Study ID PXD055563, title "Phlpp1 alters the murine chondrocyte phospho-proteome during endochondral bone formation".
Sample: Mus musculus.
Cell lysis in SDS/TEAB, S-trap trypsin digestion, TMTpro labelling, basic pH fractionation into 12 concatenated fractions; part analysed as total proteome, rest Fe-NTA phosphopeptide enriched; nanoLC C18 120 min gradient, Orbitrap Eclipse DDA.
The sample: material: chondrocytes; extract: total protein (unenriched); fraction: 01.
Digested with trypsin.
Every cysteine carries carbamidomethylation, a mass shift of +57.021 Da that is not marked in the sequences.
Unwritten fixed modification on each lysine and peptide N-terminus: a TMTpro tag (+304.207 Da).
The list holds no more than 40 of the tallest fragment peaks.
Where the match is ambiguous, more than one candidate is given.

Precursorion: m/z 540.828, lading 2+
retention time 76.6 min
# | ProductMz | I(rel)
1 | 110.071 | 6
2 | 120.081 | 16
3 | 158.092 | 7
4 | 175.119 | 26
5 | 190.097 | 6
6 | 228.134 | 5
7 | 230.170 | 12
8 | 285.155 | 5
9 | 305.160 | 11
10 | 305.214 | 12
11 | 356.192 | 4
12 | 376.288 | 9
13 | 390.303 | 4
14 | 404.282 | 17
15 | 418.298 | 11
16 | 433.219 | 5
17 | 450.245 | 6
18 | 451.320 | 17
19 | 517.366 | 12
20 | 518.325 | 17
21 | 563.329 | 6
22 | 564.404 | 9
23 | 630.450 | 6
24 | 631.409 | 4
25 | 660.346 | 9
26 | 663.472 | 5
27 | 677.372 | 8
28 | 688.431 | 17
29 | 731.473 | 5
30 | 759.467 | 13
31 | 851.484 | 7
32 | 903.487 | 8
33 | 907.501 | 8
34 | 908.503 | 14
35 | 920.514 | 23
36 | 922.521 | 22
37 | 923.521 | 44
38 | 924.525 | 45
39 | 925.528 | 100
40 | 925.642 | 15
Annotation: {"F immonium": 120.081, "y1-NH3+": 158.092, "y1+": 175.119, "int(NLG)": 285.155, "y2-NH3+": 305.160, "tag ion": 305.214, "int(NLGA)": 356.192, "a1+": 376.288, "b1+": 404.282, "y4-NH3+": 433.219, "y4+": 450.245, "b2+": 518.325, "y5+": 563.329, "b3+": 631.409, "y6-NH3+": 660.346, "y6+": 677.372, "b4+": 688.431, "a5+": 731.473, "b5+": 759.467}
Interpretation: VNLGAFR
Reliability: high
Calculated monoisotopic mass: 1079.6412 Da
Matched intensity: 34%
Cleavages seen: 6 of 6
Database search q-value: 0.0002
Source protein: COP9 signalosome complex subunit 5 (Cops5, O35864)
Protein's organism: Mus musculus